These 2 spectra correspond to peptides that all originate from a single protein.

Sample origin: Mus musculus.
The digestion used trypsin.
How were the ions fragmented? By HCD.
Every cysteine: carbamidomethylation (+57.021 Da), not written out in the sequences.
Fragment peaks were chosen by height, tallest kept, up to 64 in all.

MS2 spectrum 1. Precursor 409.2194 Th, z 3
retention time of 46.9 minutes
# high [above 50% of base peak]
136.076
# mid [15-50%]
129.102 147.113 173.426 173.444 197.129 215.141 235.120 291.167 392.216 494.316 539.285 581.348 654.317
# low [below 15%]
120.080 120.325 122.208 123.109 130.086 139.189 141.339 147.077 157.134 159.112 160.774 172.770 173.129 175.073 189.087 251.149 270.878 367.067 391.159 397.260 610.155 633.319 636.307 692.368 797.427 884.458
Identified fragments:
y1 147.11
y3 397.26
y4 494.32
y5 581.35
y7 797.43
y8 884.46
y1-H2O 129.10
y1-NH3 130.09
a2 215.14
Hits:
- ELVSSESPHLK: 99%

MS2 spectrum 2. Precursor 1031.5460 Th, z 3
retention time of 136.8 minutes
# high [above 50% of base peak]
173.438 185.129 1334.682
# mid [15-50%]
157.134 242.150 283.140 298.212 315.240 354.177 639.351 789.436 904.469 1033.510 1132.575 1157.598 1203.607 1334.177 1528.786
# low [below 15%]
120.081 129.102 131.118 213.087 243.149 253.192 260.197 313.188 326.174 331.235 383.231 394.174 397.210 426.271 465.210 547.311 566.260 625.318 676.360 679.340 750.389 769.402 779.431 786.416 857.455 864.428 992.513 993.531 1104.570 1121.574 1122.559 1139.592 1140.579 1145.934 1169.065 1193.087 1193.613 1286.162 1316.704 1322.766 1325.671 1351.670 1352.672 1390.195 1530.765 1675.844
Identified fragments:
y2 260.20
y3 331.24
y5 547.31
y6 676.36
y7 789.44
y8 904.47
y9 1033.51
y10 1132.58
y11 1203.61
y12 1316.70
y14 1528.79
y15 1675.84
y21++ 1157.60
y25++ 1334.18
b2 185.13
b3 298.21
b4 426.27
b8 779.43
y1-H2O 129.10
y25-NH3++ 1325.67
a2 157.13
internal PD 213.09
internal LQ 242.15
internal QPG 283.14
internal PDI 326.17
internal PGQA 354.18
internal APDI 397.21
internal PGQAPD 566.26
internal PDLAVE 625.32
internal PDIANK 639.35
Imm-F 120.08
y25++ iso1 1334.68
Hits:
- ALLQPGQAPDIANKFPDLAVEDLETDALK: 99%

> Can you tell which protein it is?
Protein phosphatase Slingshot homolog 2 (Ssh2, Q5SW75).

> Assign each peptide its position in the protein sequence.
ALLQPGQAPDIANKFPDLAVEDLETDALK (575-603), ELVSSESPHLK (1277-1287).

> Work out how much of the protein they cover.
In residues: 40 of 1423, or 3%.